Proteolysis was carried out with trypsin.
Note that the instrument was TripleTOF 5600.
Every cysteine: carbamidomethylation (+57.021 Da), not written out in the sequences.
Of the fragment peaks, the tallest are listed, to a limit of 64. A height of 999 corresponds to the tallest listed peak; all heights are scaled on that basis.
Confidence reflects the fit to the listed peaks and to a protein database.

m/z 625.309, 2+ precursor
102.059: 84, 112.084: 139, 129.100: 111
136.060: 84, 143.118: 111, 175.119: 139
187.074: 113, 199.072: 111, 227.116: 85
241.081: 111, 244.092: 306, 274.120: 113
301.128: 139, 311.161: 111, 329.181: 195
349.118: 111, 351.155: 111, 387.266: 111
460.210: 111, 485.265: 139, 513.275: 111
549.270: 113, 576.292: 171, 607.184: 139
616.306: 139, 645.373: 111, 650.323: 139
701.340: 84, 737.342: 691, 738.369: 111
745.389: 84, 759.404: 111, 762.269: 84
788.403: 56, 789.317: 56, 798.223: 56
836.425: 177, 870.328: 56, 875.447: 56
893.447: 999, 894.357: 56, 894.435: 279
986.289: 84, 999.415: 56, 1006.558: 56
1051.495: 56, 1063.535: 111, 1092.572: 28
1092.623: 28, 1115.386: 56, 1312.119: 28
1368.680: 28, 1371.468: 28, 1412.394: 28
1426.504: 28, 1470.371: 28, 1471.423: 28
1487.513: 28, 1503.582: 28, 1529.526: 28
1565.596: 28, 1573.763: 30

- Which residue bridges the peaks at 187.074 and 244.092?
  Gap of 57.018 observed, consistent with residue mass 57.021 for glycine (G).

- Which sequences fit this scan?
  * ADGLGVSTCIEK (99%)

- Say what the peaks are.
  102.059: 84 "?", 112.084: 139 "?", 129.100: 111 "?"
136.060: 84 "?", 143.118: 111 "?", 175.119: 139 "?"
187.074: 113 "b(2)+", 199.072: 111 "?", 227.116: 85 "?"
241.081: 111 "?", 244.092: 306 "b(3)+", 274.120: 113 "?"
301.128: 139 "?", 311.161: 111 "?", 329.181: 195 "?"
349.118: 111 "int STC", 351.155: 111 "?", 387.266: 111 "?"
460.210: 111 "?", 485.265: 139 "?", 513.275: 111 "b(6)+"
549.270: 113 "y(4)+", 576.292: 171 "?", 607.184: 139 "?"
616.306: 139 "precursor-H2O++", 645.373: 111 "?", 650.323: 139 "y(5)+"
701.340: 84 "b(8)+", 737.342: 691 "y(6)+", 738.369: 111 "?"
745.389: 84 "?", 759.404: 111 "?", 762.269: 84 "?"
788.403: 56 "?", 789.317: 56 "?", 798.223: 56 "?"
836.425: 177 "y(7)+", 870.328: 56 "?", 875.447: 56 "?"
893.447: 999 "y(8)+", 894.357: 56 "?", 894.435: 279 "?"
986.289: 84 "?", 999.415: 56 "?", 1006.558: 56 "?"
1051.495: 56 "?", 1063.535: 111 "y(10)+", 1092.572: 28 "?"
1092.623: 28 "?", 1115.386: 56 "?", 1312.119: 28 "?"
1368.680: 28 "?", 1371.468: 28 "?", 1412.394: 28 "?"
1426.504: 28 "?", 1470.371: 28 "?", 1471.423: 28 "?"
1487.513: 28 "?", 1503.582: 28 "?", 1529.526: 28 "?"
1565.596: 28 "?", 1573.763: 30 "?"